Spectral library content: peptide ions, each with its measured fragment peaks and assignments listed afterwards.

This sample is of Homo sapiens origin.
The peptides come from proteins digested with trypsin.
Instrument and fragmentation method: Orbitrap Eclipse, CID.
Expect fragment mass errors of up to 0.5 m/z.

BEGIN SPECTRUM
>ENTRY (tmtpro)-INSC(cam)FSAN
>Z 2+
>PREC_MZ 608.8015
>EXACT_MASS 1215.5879
m/z (Th) | I % | label
----- | ----- | -----
291.1 | 3 | y3
418.3 | 7 | b1
438.2 | 2 | y4
451.3 | 7 | 
459.9 | 3 | 
463.8 | 8 | 
465.3 | 5 | 
498.2 | 11 | 
498.8 | 4 | 
507.3 | 8 | 
508.4 | 2 | 
525.4 | 3 | 
533.1 | 3 | 
533.8 | 100 | 
534.8 | 3 | 
538.4 | 4 | 
542.9 | 19 | 
551.9 | 2 | 
557.3 | 3 | 
564.3 | 9 | 
565.3 | 2 | 
573.3 | 2 | 
576.6 | 3 | 
579.2 | 2 | 
580.4 | 4 | 
590.5 | 6 | 
591.5 | 4 | 
592.7 | 3 | 
599.6 | 9 | p-H2O^2
600.4 | 3 | 
652.0 | 2 | 
687.2 | 3 | 
688.1 | 3 | 
779.4 | 4 | b4
926.4 | 11 | b5
927.4 | 3 | b5 iso1
1013.5 | 6 | b6
1014.5 | 2 | b6 iso1
1084.5 | 7 | b7
1085.5 | 2 | b7 iso1
END SPECTRUM
Confidence in the match: confident

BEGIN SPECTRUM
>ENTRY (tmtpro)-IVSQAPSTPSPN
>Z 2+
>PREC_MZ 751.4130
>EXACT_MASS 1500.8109
m/z (Th) | I % | label
----- | ----- | -----
230.2 | 10 | y2
396.1 | 3 | y4-H2O
414.2 | 43 | y4
415.2 | 4 | y4 iso1
418.3 | 2 | b1
451.3 | 3 | 
515.3 | 7 | y5
517.4 | 4 | b2
617.0 | 2 | 
681.4 | 3 | y7-H2O
693.8 | 2 | 
699.3 | 48 | y7
700.3 | 8 | y7 iso1
716.4 | 3 | 
723.5 | 4 | 
724.6 | 2 | 
730.0 | 3 | 
732.5 | 13 | b4
733.5 | 74 | 
734.6 | 4 | 
742.4 | 3 | p-H2O^2
770.4 | 10 | y8
771.4 | 2 | y8 iso1
802.5 | 2 | 
803.5 | 58 | b5
804.5 | 9 | b5 iso1
985.5 | 6 | y10
987.6 | 10 | b7
1027.6 | 2 | 
1040.6 | 2 | 
1048.2 | 2 | 
1049.1 | 2 | 
1070.6 | 4 | b8-H2O
1084.5 | 2 | y11
1087.6 | 4 | 
1088.6 | 100 | b8
1089.6 | 18 | b8 iso1
1090.2 | 2 | 
1272.7 | 25 | b10
1273.7 | 5 | b10 iso1
END SPECTRUM
Confidence in the match: confident

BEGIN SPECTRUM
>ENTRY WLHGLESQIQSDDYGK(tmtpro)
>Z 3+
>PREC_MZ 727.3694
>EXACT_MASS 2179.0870
m/z (Th) | I % | label
----- | ----- | -----
451.3 | 36 | y1
487.5 | 12 | 
496.7 | 9 | 
508.3 | 100 | y2
509.3 | 18 | y2 iso1
545.6 | 8 | 
549.6 | 9 | 
550.4 | 13 | 
558.8 | 16 | y7^2
596.9 | 16 | b10^2
615.4 | 14 | y8^2
671.4 | 34 | y3
691.4 | 9 | 
695.4 | 40 | 
697.7 | 20 | 
698.4 | 12 | 
709.4 | 12 | 
744.9 | 11 | 
755.5 | 35 | b13^2
760.3 | 11 | 
775.7 | 9 | 
783.0 | 11 | 
786.4 | 20 | y4
816.7 | 10 | 
818.5 | 11 | 
819.3 | 10 | 
822.7 | 12 | 
823.4 | 15 | b7
828.1 | 26 | 
837.0 | 59 | b14^2
856.6 | 10 | 
865.5 | 18 | b15^2
866.4 | 14 | 
901.4 | 11 | y5
951.3 | 16 | 
952.3 | 8 | 
988.4 | 24 | y6
989.4 | 9 | y6 iso1
1064.5 | 23 | b9
1074.6 | 13 | 
END SPECTRUM
Confidence in the match: confident